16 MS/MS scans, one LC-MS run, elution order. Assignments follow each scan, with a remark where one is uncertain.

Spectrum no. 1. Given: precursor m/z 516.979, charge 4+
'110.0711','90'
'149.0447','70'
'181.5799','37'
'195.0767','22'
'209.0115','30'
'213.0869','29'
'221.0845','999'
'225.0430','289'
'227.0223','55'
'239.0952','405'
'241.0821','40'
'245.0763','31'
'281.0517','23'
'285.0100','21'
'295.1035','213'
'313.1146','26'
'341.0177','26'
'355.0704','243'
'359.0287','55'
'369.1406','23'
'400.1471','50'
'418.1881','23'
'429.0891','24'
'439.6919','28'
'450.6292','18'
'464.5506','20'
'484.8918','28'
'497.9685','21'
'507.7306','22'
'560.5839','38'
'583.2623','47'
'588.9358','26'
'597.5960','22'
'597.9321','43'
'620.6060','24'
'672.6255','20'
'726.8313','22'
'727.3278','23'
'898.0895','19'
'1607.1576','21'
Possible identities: unidentified

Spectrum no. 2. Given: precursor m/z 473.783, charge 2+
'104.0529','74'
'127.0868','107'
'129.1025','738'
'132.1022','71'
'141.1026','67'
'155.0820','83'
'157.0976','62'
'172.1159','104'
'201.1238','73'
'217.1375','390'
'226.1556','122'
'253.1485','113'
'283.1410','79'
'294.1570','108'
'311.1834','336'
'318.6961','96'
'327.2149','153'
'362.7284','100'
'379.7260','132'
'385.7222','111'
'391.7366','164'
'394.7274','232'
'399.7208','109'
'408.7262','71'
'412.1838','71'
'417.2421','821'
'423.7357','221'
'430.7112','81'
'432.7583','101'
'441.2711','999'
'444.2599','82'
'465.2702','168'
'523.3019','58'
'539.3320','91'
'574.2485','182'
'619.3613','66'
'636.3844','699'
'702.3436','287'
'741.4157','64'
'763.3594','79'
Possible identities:
1. GPRPPRGPL, probability 70%
2. RGPPPPRLG, probability 15%
More than one sequence is compatible with the scan.
Interpreted peaks (first sequence):
a2 127.09
y1 132.10
b2 155.08
b5^2 253.15
b3-17 294.16
b3 311.18
y6^2 318.70
b8-17^2 399.72
p-17^2 465.27
y5 539.33
y6-17 619.36
y6 636.38

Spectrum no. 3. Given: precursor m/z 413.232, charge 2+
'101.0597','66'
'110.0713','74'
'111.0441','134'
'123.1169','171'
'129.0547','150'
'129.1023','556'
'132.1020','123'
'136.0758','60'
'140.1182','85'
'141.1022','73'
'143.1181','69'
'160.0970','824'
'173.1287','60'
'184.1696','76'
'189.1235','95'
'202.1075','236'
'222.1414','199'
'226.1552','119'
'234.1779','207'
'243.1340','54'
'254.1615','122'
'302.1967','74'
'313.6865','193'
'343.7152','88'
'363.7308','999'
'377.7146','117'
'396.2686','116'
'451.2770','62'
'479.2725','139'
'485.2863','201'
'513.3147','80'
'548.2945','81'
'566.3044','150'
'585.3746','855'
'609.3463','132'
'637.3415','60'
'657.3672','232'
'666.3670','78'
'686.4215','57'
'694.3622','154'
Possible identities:
1. PAGSPRAGL, probability 90%
2. RPPGASAGL, probability 5%
More than one sequence is compatible with the scan.
Chemical formula: C35H60N12O11; Cleavages seen: 5 of 8; Protein: Protein FAM117A (FAM117A, Q9C073); Protein positions: 33-41
Interpreted peaks (first sequence):
y1 132.10
a2 141.10
y2 189.12
y5 513.31
b6-18 548.29
b6 566.30
a7 609.35
b7 637.34
y7 657.37
a8 666.37
b8 694.36

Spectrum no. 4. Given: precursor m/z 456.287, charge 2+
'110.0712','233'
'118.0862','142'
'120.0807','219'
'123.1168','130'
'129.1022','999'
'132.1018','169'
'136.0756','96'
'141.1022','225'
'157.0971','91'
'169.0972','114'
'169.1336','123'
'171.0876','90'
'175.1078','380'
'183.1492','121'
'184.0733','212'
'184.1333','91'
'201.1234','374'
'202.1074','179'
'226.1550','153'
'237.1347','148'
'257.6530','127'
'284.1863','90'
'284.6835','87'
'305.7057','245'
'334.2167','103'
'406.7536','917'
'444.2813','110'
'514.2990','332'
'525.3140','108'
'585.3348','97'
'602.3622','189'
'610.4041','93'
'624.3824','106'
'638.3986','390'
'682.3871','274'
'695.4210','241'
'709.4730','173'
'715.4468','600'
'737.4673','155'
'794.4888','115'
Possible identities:
1. VPLRTGIGV, probability 99%
Chemical formula: C41H74N12O11; Cleavages seen: 7 of 8; Protein: Prolow-density lipoprotein receptor-related protein 1 (LRP1, Q07954); Protein positions: 2132-2140
Interpreted peaks:
y1 118.09
y2-18 157.10
a2 169.13
y2 175.11
b5^2 284.19
y8^2 406.75
internal-PLRTG 525.31
y6-17 585.33
y6 602.36
b6 624.38
internal-PLRTGI 638.40
a7 709.47
y7 715.45
b7 737.47
b8 794.49

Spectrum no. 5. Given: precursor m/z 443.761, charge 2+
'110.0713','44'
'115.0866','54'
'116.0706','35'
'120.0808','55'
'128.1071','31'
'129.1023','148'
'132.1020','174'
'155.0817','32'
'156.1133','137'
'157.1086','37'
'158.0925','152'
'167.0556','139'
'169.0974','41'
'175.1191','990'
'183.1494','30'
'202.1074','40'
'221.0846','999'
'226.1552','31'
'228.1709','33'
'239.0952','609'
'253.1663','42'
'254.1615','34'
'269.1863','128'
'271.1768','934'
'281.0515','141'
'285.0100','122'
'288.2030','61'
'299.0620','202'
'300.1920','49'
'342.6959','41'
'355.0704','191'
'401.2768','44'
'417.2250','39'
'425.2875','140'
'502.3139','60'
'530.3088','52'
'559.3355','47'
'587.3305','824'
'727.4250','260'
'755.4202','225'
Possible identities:
1. RPYLGPAL, probability 80%
2. PRYLGPAI, probability 15%
More than one sequence is compatible with the scan.
Interpreted peaks (first sequence):
y1 132.10
b2 254.16
y3 300.19
b6^2 342.70
b3 417.23
a4 502.31
b4 530.31
a5 559.34
b5 587.33
a7 727.43
b7 755.42

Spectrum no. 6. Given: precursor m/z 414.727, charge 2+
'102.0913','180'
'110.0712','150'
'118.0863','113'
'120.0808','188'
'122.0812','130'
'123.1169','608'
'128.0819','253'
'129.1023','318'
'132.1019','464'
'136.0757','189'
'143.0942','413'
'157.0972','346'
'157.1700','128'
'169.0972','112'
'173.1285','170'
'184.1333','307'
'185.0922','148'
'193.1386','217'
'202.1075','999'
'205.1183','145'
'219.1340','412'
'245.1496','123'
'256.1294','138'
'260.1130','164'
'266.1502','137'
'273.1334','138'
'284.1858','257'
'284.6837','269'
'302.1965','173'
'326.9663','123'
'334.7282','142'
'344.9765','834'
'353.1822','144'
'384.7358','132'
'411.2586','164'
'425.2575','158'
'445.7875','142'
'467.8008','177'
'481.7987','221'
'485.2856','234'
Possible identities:
1. SPPASVASL, probability 70%
Interpreted peaks:
y1 132.10
a2 157.10
b2 185.09
y2 219.13
b4 353.18

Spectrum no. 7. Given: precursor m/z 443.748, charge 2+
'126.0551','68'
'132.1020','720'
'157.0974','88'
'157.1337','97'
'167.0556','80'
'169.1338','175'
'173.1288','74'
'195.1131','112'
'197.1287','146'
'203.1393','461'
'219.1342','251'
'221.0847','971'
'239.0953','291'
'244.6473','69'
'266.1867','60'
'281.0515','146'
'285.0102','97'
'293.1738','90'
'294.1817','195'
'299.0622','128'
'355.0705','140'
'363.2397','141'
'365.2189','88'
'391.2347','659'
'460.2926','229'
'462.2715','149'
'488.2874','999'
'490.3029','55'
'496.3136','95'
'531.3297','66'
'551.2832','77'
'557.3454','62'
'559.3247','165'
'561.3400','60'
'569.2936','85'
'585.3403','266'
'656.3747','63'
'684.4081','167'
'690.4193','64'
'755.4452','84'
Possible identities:
1. SPPSSLVSL, probability 75%
Interpreted peaks:
y1 132.10
a2 157.10
y2 219.13
b6-18 551.28
b6 569.29
Probable second peptide in the scan: VPPPPPVAL, charge 2, m/z 443.77; its peaks: b2 197.13, y2 203.14, b3 294.18, b4 391.23, b5 488.29, y5 496.31, b6 585.34, b7 684.41, y7 690.42, b8 755.45

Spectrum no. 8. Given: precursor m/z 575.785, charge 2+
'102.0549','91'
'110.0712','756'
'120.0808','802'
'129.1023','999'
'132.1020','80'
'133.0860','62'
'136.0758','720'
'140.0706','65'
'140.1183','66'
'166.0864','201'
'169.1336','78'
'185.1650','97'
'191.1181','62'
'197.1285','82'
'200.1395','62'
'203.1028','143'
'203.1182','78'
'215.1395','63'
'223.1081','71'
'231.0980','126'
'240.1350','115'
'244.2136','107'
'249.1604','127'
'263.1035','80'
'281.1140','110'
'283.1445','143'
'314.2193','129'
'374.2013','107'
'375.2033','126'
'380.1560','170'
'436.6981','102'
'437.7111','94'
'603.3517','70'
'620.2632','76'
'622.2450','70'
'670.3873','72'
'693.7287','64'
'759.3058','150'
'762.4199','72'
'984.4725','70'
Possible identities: not identified

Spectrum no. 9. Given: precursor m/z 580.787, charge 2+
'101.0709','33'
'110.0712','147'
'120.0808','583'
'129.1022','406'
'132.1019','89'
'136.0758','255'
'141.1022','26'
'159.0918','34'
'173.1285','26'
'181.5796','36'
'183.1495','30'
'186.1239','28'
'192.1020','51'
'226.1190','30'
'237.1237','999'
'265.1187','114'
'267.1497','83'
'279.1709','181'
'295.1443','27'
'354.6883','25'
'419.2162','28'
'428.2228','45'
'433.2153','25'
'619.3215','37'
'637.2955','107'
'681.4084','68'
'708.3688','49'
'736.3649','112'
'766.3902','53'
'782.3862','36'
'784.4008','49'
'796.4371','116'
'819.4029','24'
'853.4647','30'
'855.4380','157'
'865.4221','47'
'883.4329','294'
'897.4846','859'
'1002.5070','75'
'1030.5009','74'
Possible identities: not identified
Some peaks fit a peptide that may have been co-isolated: TYTDRVFFL, charge 2, m/z 581.30; its peaks: y1 132.10, b2 265.12, y2 279.17, b5 637.30, y5 681.41, b6 736.36, y6 796.44, b7 883.43, y7 897.48, b8 1030.50

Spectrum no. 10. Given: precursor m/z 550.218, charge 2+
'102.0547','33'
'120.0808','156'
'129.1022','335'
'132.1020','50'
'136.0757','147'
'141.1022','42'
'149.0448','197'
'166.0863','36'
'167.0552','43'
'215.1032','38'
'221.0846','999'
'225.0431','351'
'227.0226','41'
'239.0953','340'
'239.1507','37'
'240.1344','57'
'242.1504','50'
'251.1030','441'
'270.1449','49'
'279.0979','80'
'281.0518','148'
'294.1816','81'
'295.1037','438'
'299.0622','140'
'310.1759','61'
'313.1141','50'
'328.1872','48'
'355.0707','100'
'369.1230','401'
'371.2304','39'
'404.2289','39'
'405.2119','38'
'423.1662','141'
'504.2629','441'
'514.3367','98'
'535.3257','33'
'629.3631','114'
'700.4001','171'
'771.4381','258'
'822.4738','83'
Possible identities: unknown

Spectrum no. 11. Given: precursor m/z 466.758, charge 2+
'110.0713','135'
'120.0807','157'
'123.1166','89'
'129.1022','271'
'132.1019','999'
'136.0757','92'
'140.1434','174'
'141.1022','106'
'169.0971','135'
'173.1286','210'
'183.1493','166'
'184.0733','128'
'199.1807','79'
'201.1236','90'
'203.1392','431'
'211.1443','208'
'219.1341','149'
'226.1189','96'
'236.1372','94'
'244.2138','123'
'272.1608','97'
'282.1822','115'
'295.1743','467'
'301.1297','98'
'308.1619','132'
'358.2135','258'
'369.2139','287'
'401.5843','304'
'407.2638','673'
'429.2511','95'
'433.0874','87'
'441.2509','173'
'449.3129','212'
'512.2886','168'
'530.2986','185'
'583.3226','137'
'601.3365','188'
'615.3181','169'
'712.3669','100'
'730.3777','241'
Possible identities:
1. APLFTAEAL, probability 99%
Chemical formula: C44H69N9O13; Cleavages seen: 7 of 8; Protein: Ankyrin repeat and IBR domain-containing protein 1 (ANKIB1, Q9P2G1); Protein positions: 250-258
Interpreted peaks:
Imm-F 120.08
y1 132.10
a2 141.10
b2 169.10
y2 203.14
b3 282.18
internal-PLF 358.21
b4 429.25
b5-18 512.29
b5 530.30
b6-18 583.32
b6 601.34
b7-18 712.37
b7 730.38

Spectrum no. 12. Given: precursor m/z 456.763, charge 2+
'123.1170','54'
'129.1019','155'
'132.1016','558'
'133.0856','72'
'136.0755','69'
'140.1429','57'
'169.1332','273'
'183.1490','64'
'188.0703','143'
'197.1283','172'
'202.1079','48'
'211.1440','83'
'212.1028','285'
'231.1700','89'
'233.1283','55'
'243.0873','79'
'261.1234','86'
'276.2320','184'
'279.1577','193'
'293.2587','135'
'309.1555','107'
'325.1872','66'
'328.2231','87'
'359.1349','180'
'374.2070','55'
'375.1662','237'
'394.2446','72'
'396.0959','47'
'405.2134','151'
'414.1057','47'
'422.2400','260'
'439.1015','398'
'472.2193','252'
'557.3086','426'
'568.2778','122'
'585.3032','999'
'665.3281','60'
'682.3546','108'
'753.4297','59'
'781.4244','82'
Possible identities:
1. YPNPLPVL, probability 70%
2. WGDLLPVL, probability 20%
More than one sequence is compatible with the scan.
Interpreted peaks (first sequence):
y1 132.10
Imm-Y 136.08
internal-PV-28 169.13
internal-PL-28 183.15
internal-PV 197.13
internal-PL 211.14
internal-PN 212.10
y2 231.17
a2 233.13
b2 261.12
internal-PNP 309.16
internal-NPL 325.19
y3 328.22
b3 375.17
internal-PNPL 422.24
b4 472.22
a5 557.31
b5-17 568.28
b5 585.30
b6-17 665.33
b6 682.35
a7 753.43
b7 781.42

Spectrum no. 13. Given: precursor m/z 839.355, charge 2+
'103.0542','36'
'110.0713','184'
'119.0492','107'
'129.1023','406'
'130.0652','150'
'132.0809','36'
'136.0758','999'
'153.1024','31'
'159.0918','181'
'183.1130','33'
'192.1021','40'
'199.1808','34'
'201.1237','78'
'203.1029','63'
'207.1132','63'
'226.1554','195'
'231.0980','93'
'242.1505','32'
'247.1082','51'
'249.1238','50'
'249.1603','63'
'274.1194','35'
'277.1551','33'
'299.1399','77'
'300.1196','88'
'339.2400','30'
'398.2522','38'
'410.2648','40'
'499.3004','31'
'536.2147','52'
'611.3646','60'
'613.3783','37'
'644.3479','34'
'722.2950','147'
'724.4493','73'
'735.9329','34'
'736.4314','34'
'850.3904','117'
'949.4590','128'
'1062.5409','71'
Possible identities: none found

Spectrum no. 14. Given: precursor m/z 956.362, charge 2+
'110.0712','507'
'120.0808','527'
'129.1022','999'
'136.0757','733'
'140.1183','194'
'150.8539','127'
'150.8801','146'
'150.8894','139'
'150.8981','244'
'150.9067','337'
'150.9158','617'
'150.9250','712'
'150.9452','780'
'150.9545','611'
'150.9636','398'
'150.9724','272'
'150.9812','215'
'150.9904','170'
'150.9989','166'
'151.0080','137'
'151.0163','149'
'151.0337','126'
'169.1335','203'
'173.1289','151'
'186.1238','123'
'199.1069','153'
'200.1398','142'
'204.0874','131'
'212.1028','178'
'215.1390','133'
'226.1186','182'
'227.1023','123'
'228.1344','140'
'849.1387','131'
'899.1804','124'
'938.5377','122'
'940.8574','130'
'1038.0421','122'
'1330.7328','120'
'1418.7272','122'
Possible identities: none found

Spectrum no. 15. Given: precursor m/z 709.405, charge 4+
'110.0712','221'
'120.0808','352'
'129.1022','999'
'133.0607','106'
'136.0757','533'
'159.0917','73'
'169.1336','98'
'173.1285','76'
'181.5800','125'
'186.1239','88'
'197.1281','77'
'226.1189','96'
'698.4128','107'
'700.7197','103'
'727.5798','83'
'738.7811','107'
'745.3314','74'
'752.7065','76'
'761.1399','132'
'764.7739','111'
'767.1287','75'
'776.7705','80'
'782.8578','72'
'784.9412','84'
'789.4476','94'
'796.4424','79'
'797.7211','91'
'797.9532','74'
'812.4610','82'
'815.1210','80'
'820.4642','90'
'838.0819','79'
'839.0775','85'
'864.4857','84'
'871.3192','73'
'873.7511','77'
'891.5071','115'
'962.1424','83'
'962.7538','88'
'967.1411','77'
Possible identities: none found

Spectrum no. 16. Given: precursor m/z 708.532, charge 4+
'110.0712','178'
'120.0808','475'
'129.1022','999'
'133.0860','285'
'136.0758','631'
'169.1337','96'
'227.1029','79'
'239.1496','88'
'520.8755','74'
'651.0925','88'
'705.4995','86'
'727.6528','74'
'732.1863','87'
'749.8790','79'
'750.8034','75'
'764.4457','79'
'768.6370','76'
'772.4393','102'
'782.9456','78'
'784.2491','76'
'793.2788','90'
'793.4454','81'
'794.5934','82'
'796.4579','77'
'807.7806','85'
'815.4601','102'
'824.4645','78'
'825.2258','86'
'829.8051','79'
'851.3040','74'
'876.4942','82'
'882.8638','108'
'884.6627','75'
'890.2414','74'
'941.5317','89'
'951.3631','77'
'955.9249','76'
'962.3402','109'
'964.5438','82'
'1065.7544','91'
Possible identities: not identified

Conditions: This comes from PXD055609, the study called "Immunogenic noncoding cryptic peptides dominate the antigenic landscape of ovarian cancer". Origin (species): Homo sapiens. Sample details: clinical group: metastatic ovarian cancer; extract: HLA class I immunopeptidome. The peptides were analyzed without enzymatic digestion. MS2 spectra: HCD, acquired on Orbitrap Eclipse.